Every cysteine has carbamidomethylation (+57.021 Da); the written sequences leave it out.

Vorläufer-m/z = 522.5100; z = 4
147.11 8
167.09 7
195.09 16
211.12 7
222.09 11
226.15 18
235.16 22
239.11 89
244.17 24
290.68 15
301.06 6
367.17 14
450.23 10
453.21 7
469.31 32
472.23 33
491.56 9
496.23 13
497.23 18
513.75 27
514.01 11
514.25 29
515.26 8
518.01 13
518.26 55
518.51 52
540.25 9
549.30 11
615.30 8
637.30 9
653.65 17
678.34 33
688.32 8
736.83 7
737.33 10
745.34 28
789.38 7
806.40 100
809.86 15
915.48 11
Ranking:
#1 KDKKEERDDETDEPKPK - fairly confident, 90%
Modified residues: none
Theoretical neutral mass: 2086.0178 Da
Bond coverage: 8 of 16
From protein: Cell division cycle and apoptosis regulator protein 1 (CCAR1, Q8IX12)
Protein positions: 812-828
Species: Homo sapiens
Measured neutral mass: 2086.011 Da
What each peak is:
147.11,y_1
226.15,y_2-18
235.16,y_4(2+)
244.17,y_2
290.68,y_5-18(2+)
469.31,y_4
472.23,y_8(2+)
497.23,b_12(3+)
515.26,b_8(2+)
518.01,prec-18(4+)
518.26,prec-17(4+)
518.51,prec-17(4+) 13C
540.25,b_13(3+)
615.30,b_15(3+)
637.30,b_10(2+)
653.65,y_16(3+)
736.83,b_12-17(2+)
737.33,b_12-17(2+) 13C
745.34,b_12(2+)
809.86,b_13(2+)

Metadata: Sample source (organism): Homo sapiens. Sample details: material: glioblastoma cell line cells. Fragmentation | HCD.